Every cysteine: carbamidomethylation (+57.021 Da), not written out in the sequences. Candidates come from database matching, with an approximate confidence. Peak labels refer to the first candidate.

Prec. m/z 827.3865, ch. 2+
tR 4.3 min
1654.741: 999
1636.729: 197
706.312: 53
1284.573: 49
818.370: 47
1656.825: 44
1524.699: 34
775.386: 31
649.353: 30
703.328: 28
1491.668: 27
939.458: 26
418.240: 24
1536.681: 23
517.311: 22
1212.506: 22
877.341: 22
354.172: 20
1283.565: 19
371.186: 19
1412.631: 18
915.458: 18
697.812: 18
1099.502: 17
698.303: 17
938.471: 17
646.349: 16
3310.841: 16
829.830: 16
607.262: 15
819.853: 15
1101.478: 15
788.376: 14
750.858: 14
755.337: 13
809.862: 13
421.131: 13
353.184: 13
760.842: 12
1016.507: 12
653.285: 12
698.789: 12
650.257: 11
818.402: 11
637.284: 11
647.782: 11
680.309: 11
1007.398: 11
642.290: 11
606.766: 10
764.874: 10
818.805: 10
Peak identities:
m/z 418.24: y3 +KDR
m/z 517.31: y4 +V
m/z 646.35: y5 +E
m/z 775.39: y6 +E
m/z 1212.51: y9 +NCY
m/z 606.77: y9²⁺
m/z 1283.57: y10 +A
m/z 642.29: y10²⁺
m/z 706.31: y11²⁺ +Q
m/z 1524.70: y12 +L
m/z 371.19: b3 +ELQ
m/z 697.81: y11-NH3²⁺
m/z 353.18: b3-H2O
m/z 818.37: precursor-H2O²⁺
m/z 607.26: y9²⁺ M+1
Best match: ELQANCYEEVKDR
Chance of being right: 0.90
Mods: only the fixed ones
Calculated mass: 1652.7464 Da
Precursor mass error: +7.3 ppm
Bond coverage: 8 of 12
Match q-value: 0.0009
Organism: Mus musculus
Specificity: one end was not made by the enzyme
Residues the ladder does not order: N5-Y7, K11-R13

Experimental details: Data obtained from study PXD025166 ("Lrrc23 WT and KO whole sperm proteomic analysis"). The specimen is from Mus musculus. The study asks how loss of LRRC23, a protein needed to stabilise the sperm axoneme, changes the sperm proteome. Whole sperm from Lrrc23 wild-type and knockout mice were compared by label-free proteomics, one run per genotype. Sample conditions: material: sperm; genotype: wild type; extract: urea lysate, trypsin digest. Protein digestion was performed with trypsin. The instrument used was timsTOF Pro.